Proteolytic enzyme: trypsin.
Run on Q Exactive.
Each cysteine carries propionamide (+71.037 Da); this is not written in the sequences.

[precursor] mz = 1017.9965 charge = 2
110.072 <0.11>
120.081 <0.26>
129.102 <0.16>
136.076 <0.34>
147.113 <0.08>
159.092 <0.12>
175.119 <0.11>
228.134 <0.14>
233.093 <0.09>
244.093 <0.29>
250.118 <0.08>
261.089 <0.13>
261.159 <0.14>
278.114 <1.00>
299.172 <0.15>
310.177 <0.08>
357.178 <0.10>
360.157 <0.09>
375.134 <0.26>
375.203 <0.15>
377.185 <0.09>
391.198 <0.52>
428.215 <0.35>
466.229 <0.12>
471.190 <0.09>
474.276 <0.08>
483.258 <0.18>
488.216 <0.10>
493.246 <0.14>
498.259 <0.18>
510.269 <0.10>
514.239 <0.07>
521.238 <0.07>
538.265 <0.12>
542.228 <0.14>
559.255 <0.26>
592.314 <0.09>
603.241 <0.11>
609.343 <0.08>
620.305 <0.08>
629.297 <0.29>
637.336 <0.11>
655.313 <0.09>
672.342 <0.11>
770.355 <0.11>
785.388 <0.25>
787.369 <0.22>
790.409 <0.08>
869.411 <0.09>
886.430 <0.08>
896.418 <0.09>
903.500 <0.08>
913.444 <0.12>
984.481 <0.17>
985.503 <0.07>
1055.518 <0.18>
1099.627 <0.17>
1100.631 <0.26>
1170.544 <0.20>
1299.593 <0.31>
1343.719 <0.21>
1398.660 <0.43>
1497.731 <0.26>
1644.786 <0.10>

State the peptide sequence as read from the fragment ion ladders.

The precursor sits at m/z 1017.9965 with charge 2+, so the neutral mass is 2033.978 Da.

y fragments, read from the C-terminus, starting with one water and one proton (19.018):
y1 147.113: +128.095 = K
y2 310.177: +163.064 = Y
y4 498.259: +188.082 = a gap that fits S + T (order open)
y5 629.297: +131.038 = M
y 785.388: +156.091 = a gap that fits R, or G + V (order open)
y 913.444: +128.056 = Q
y 984.481: +71.037 = A
y 1055.518: +71.037 = A
y 1170.544: +115.026 = D
y 1299.593: +129.049 = E
y 1398.660: +99.067 = V
y 1497.731: +99.071 = V
y 1644.786: +147.055 = F
Subtracting the last y ion from MH+: 390.20 = unidentified residues

b series, N-terminal residue first, counted from a proton (1.007):
b2 278.114: +277.107 = a gap that fits N + Y (order open)
b3 391.198: +113.084 = L/I
b4 538.265: +147.067 = F
b5 637.336: +99.071 = V

Sequence with mass gaps: <277.107>LFVVEDAAQ<156.091>M<188.082>YK. Read L as L or I.

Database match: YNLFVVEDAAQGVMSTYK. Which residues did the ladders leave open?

YN weighs 277.106, for the gap of 277.107.
GV weighs 156.090, for the gap of 156.091.
ST weighs 188.080, for the gap of 188.082.
Peptide mass: 2033.977 Da (calculated).

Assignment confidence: 0.99
Explained peaks: 278.114 [b2+], 391.198 [b3+], 1398.660 [y13+], 136.076 [imm(Y)], 1299.593 [y12+], 629.297 [y5+], 120.081 [imm(F)], 1497.731 [y14+], 785.388 [y7+], 1170.544 [y11+], 1055.518 [y10+], 498.259 [y4+], 984.481 [y9+], 129.102 [y1-H2O+], 375.203 [internal NLF], 228.134 [internal NL], 261.159 [internal LF], 261.089 [b2-NH3+], 538.265 [b4+], 913.444 [y8+], 637.336 [b5+], 510.269 [a4+], 1644.786 [y15+], 896.418 [y8-NH3+], 620.305 [b5-NH3+], 147.113 [y1+], 250.118 [a2+], 609.343 [a5+], 310.177 [y2+], 521.238 [b4-NH3+]